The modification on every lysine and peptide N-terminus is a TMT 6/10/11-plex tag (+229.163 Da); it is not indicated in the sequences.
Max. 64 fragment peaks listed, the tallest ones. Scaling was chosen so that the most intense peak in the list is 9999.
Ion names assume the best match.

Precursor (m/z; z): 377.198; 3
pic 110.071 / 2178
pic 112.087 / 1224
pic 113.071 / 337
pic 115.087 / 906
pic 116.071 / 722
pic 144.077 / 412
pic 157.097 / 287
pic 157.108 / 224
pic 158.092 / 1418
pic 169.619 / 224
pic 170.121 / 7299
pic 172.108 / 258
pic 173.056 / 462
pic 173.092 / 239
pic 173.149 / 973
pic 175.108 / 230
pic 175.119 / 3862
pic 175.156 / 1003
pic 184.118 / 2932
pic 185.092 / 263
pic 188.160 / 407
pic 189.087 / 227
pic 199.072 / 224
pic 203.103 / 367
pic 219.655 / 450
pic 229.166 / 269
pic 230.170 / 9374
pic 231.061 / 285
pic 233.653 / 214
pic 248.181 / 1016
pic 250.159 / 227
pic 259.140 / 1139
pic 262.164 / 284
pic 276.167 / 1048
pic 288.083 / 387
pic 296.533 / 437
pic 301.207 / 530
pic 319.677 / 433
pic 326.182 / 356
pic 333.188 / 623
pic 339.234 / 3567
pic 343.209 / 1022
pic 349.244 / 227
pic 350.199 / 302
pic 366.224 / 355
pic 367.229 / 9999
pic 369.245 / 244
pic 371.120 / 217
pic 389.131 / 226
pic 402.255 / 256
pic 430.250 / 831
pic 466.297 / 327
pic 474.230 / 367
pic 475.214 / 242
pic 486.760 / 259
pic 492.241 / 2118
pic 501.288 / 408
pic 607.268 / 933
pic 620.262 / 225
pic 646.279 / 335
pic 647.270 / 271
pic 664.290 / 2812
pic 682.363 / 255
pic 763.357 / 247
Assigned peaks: 175.119 is y1; 276.167 is y2; 492.241 is y4; 607.268 is y5; 664.290 is y6; 763.357 is y7; 367.229 is b1; 184.118 is b1++; 466.297 is b2; 233.653 is b2++; 262.164 is b3++; 319.677 is b4++; 157.108 is y1-H2O; 158.092 is y1-NH3; 259.140 is y2-NH3; 474.230 is y4-H2O; 475.214 is y4-NH3; 646.279 is y6-H2O; 339.234 is a1; 157.097 is VG internal; 173.056 is GD internal; 175.108 is TT-CO internal; 185.092 is TT-H2O internal; 203.103 is TT internal; 231.061 is DD internal; 288.083 is GDD internal; 389.131 is GDDT internal; 110.071 is imm H; 112.087 is imm R-NH3; 230.170 is tag ion
Ranking:
1. HVGDDTTR (confidence 99%)
Mods: only the fixed ones; Calculated monoisotopic mass: 1128.5726 Da; Matched intensity: 68%; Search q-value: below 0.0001; Organism: Homo sapiens; Neutral mass: 1128.572 Da

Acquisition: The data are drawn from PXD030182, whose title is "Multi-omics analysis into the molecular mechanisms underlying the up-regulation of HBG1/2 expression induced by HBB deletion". Origin (species): Homo sapiens. Conditions of this sample: strain: HUDEP2; material: cells; mixed conditions: wild type and HBB knockout. Digest: trypsin. Precursors were fragmented using HCD; instrument: LTQ Orbitrap.